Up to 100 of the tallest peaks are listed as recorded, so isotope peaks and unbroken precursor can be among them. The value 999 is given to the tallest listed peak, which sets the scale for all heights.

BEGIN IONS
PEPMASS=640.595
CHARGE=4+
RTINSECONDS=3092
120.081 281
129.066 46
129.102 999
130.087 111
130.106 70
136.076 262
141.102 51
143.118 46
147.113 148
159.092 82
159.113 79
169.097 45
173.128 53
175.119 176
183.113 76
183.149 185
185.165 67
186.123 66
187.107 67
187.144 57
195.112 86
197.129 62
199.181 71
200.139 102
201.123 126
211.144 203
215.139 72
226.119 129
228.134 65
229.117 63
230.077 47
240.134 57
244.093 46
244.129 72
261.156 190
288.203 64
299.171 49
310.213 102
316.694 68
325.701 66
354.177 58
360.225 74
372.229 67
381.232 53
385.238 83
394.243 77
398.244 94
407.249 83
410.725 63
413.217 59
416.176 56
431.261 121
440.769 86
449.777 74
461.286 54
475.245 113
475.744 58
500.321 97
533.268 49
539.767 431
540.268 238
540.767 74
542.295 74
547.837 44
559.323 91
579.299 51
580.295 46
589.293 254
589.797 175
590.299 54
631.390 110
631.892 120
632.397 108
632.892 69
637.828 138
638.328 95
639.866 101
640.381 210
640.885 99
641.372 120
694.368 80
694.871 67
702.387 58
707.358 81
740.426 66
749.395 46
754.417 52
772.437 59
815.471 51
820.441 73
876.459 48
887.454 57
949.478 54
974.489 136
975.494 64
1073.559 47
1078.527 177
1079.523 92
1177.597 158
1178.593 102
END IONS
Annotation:
- y1, 147.113
- y2, 261.156
- y3, 360.225
- y4, 431.261
- y5, 559.323
- y7, 772.437
- y8, 887.454
- y9, 974.489
- y10, 1073.559
- b5, 579.299
- b6, 707.358
- b7, 820.441
- b7++, 410.725
- b8, 949.478
- b8++, 475.245
- b9, 1078.527
- b9++, 539.767
- b10, 1177.597
- b11++, 637.828
- b12++, 694.368
- y1-H2O, 129.102
- y1-NH3, 130.087
- y2-NH3, 244.129
- y5-NH3, 542.295
- b10-H2O++, 580.295
- int VQA, 299.171
- int VPL, 310.213
- int NVQA, 413.217
- int VSDN, 416.176
- y1-H2O M+1, 130.106
- b8++ M+1, 475.744
- b9++ M+1, 540.268
- b9++ M+2, 540.767
- b11++ M+1, 638.328
- b12++ M+1, 694.871
- y9 M+1, 975.494
- b9 M+1, 1079.523
- b10 M+1, 1178.593
Rank 1: GHRVEQIEEVPLVVSDNVQAVNK [0.99]
Intensity explained: 46%
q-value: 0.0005

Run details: Digestion of the proteins employed trypsin. Instrument used: Q Exactive. Fragmentation used: HCD.